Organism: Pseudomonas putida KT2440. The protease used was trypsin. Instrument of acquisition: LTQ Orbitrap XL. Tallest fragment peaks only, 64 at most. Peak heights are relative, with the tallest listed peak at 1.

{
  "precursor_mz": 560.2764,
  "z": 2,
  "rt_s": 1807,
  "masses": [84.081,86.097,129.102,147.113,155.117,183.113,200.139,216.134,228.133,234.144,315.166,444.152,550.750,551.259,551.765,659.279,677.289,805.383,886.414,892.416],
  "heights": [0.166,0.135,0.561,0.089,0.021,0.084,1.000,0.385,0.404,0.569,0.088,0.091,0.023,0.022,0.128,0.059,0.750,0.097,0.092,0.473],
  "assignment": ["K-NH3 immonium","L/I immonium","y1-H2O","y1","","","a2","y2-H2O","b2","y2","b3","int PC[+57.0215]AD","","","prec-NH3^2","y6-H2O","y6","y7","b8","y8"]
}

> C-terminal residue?
Lysine, written K.

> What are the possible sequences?
- NLSKPC[+57.0215]ADSK (very strong, 99%)